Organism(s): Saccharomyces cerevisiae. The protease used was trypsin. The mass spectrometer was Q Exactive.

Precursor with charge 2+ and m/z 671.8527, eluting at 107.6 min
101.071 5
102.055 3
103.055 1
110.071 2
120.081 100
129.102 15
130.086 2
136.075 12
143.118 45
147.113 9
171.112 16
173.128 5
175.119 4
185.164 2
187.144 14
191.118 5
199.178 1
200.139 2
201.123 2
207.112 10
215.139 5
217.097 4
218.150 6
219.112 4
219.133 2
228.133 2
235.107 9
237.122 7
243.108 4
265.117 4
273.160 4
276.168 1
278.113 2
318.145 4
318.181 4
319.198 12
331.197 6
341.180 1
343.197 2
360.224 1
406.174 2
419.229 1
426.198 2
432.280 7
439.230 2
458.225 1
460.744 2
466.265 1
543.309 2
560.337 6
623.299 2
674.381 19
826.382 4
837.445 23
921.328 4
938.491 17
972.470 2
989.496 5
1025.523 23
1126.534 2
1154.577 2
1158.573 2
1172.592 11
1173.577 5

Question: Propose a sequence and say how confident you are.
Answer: {"GIFSTYNQLTAK": "almost certain"}

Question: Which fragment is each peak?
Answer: imm Q = 101.071, imm F = 120.081, y1-H2O = 129.102, y1-NH3 = 130.086, imm Y = 136.075, a2 = 143.118, y1 = 147.113, b2 = 171.112, int(LT-CO) = 187.144, y2-H2O = 200.139, y2-NH3 = 201.123, int(FS-CO) = 207.112, int(LT) = 215.139, int(FS-H2O) = 217.097, y2 = 218.150, int(FS) = 235.107, int(TY-CO) = 237.122, int(NQ) = 243.108, int(TY) = 265.117, int(YN) = 278.113, b3 = 318.181, y3 = 319.198, int(QLT) = 343.197, int(YNQ) = 406.174, y7 2+ = 419.229, y4 = 432.280, y8-H2O 2+ = 460.744, y5-NH3 = 543.309, y5 = 560.337, y6 = 674.381, y7 = 837.445, y8 = 938.491, y9 = 1025.523, y10-H2O = 1154.577, y10 = 1172.592

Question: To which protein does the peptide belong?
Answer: Endoplasmic reticulum transmembrane protein 1 (YET1, P35723), residues 33 to 44.